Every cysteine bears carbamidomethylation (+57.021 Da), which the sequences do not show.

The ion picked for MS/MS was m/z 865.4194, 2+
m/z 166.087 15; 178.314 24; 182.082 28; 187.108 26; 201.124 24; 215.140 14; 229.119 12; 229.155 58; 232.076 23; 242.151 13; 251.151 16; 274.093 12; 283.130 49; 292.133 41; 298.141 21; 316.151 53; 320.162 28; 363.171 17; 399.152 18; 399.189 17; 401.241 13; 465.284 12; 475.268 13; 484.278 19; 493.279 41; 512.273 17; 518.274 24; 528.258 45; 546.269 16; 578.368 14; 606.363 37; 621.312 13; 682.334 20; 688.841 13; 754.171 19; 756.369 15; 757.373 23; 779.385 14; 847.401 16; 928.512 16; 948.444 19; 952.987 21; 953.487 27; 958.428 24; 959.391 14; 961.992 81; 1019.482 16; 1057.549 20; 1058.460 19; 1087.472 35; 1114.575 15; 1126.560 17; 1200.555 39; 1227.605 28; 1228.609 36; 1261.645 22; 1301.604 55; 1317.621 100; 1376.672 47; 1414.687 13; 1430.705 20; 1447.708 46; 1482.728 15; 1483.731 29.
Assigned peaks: 182.082 y1, 201.124 b2, 283.130 y2, 298.141 b3-H2O, 316.151 b3, 512.273 b5-H2O, 688.841 b12++, 928.512 b8, 958.428 y8, 1057.549 b9, 1087.472 y9, 1114.575 b10, 1200.555 y10, 1261.645 b11, 1301.604 y11, 1376.672 b12, 1414.687 y12, 1447.708 b13
Candidate peptides:
#1 ISDLTLEREGFN[Deamidated]ATY	very strong
Molecular formula: C76H116N18O28; Monoisotopic mass: 1728.8206 Da; Precursor mass error: +2.1 ppm; Intensity explained: 32%; Organism: Homo sapiens; Precursor neutral mass: 1728.824 Da

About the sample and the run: Derived from Homo sapiens. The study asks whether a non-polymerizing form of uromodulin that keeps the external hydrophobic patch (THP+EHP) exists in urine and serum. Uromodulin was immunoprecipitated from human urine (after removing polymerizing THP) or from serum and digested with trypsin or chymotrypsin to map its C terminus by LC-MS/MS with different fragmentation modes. The sample: method: Orbitrap Fusion Lumos, chymotrypsin digest, EThcD. Peptides were produced with chymotrypsin as the protease. Which fragmentation method? HCD.